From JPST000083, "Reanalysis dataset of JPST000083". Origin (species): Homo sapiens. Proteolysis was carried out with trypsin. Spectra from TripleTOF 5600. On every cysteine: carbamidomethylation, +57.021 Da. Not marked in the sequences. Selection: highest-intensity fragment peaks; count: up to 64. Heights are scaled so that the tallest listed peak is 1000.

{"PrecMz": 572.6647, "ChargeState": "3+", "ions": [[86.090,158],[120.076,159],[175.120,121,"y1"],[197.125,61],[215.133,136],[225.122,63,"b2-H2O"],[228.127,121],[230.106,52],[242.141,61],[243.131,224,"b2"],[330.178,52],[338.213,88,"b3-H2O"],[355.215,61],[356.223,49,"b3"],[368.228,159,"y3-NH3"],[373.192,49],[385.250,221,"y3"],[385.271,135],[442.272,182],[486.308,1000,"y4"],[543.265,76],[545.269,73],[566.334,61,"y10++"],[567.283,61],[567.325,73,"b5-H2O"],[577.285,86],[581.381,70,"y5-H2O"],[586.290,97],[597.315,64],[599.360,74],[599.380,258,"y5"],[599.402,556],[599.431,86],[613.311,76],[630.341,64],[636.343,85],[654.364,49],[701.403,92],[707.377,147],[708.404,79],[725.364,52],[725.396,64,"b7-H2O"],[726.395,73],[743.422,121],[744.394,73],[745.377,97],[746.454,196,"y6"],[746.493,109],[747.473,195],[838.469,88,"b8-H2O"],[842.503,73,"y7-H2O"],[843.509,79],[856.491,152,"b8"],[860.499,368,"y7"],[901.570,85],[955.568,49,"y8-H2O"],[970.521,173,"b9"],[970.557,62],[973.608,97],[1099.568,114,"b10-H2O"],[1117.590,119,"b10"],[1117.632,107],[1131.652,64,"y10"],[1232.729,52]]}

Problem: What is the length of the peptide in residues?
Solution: Number of residues: 15.

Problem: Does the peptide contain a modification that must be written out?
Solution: No reportable modification.

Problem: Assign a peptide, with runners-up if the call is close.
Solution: ELIQTSALNFLTPLR
Certainty: secure, 99%